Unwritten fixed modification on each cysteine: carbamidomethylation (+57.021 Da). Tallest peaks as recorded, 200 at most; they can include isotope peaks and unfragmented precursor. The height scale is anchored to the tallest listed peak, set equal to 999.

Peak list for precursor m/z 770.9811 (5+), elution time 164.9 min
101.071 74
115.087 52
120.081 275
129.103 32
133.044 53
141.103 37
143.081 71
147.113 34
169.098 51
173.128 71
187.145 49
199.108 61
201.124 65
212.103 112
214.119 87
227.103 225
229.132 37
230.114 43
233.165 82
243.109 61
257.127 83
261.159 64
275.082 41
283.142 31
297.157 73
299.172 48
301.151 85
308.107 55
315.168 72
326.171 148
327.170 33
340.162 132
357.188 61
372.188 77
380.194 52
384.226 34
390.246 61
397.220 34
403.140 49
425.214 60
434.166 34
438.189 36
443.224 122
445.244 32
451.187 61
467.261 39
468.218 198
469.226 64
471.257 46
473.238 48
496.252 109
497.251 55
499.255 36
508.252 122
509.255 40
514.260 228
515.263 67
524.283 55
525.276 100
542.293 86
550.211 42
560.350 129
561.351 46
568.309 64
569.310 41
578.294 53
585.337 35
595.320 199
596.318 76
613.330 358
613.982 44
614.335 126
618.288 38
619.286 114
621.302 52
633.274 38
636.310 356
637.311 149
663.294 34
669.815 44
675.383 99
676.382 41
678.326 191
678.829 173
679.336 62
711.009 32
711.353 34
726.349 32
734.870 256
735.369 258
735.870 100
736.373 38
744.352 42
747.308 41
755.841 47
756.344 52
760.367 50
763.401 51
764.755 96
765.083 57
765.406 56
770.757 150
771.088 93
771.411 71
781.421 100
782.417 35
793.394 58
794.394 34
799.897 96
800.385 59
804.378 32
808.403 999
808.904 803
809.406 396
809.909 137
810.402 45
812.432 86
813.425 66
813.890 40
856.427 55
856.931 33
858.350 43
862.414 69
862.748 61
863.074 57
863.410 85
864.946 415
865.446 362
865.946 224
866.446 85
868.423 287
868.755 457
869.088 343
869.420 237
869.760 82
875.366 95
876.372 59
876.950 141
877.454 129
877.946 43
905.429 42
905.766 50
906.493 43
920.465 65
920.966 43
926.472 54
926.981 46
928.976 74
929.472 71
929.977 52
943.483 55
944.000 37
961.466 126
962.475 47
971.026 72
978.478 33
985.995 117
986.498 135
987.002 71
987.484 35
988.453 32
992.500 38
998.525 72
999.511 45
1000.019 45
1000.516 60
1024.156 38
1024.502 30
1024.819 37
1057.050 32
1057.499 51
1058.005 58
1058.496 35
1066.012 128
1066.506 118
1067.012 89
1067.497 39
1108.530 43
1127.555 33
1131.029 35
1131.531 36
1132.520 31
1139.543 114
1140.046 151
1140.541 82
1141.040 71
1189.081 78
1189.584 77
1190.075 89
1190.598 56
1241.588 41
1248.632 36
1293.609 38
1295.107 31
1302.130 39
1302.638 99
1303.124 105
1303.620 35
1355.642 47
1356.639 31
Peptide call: AAATQAVPAPNQQPEVFCNQIFINNEWHDAVSRK - high
Monoisotopic mass: 3849.8645 Da; Matched intensity: 75%; Protein match: Aldehyde dehydrogenase, mitochondrial (ALDH2, P05091); Location: 19-52; Observed mass: 3849.869 Da
Ions assigned: {"101.07": "Imm-Q", "115.09": "a2", "120.08": "Imm-F", "129.10": "y1-H2O", "133.04": "Imm-C(cam)", "141.10": "internal-PA-CO", "143.08": "b2", "147.11": "y1", "169.10": "internal-PA", "199.11": "internal-PE-CO", "212.10": "internal-PN", "214.12": "b3", "227.10": "internal-PE", "229.13": "internal-QQ-CO", "230.11": "internal-TQ", "233.17": "internal-IF-CO", "243.11": "internal-NQ", "257.13": "internal-QQ", "261.16": "internal-IF", "275.08": "internal-CN", "283.14": "internal-APN", "297.16": "b4-H2O", "299.17": "internal-QAV", "301.15": "internal-ATQ", "308.11": "internal-FC", "315.17": "b4", "326.17": "internal-PEV", "340.16": "internal-PNQ", "372.19": "internal-AATQ", "380.19": "internal-PAPN", "390.25": "y3", "403.14": "internal-CNQ", "425.21": "b5-H2O", "443.22": "b5", "468.22": "internal-PNQQ", "469.23": "internal-PNQQ iso1", "473.24": "internal-PEVF", "496.25": "b6-H2O", "497.25": "b6-H2O iso1", "508.25": "internal-PAPNQ", "509.26": "internal-PAPNQ iso1", "514.26": "b6", "515.26": "b6 iso1", "550.21": "internal-FCNQ", "560.35": "y5", "561.35": "y5 iso1", "585.34": "a7", "595.32": "b7-H2O", "596.32": "b7-H2O iso1", "613.33": "b7", "614.34": "b7 iso1", "621.30": "y10++", "633.27": "internal-PEVFC", "636.31": "internal-PAPNQQ", "637.31": "internal-PAPNQQ iso1", "669.82": "y11-NH3++", "675.38": "y6", "676.38": "y6 iso1", "678.33": "y11++", "678.83": "y11++ iso1", "679.34": "y11++ iso2", "711.01": "y17+++", "726.35": "y12-NH3++", "734.87": "y12++", "735.37": "y12++ iso1", "735.87": "y12++ iso2", "736.37": "y12++ iso3", "747.31": "internal-PEVFCN", "763.40": "b9-H2O", "781.42": "b9", "799.90": "y13-NH3++", "808.40": "y13++", "808.90": "y13++ iso1", "809.41": "y13++ iso2", "809.91": "y13++ iso3", "812.43": "y7", "856.43": "y14-NH3++", "856.93": "y14-NH3++ iso1", "864.95": "y14++", "865.45": "y14++ iso1", "865.95": "y14++ iso2", "866.45": "y14++ iso3", "868.42": "y21+++", "868.76": "y21+++ iso1", "869.09": "y21+++ iso2", "869.42": "y21+++ iso3", "920.47": "y15-NH3++", "920.97": "y15-NH3++ iso1", "928.98": "y15++", "929.47": "y15++ iso1", "929.98": "y15++ iso2", "986.00": "y16++", "986.50": "y16++ iso1", "987.00": "y16++ iso2", "998.53": "y8", "1024.16": "y25+++", "1057.50": "y17-NH3++", "1058.01": "y17-NH3++ iso1", "1066.01": "y17++", "1066.51": "y17++ iso1", "1067.01": "y17++ iso2", "1127.56": "y9", "1131.03": "y18-NH3++", "1131.53": "y18-NH3++ iso1", "1139.54": "y18++", "1140.05": "y18++ iso1", "1140.54": "y18++ iso2", "1141.04": "y18++ iso3", "1189.08": "y19++", "1189.58": "y19++ iso1", "1241.59": "y10", "1248.63": "b13", "1293.61": "y21-NH3++", "1302.13": "y21++", "1302.64": "y21++ iso1", "1355.64": "y11", "1356.64": "y11 iso1"}

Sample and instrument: Source organism: Homo sapiens. The sample: method: Q Exactive, LC-MS/MS. Acquired with HCD fragmentation.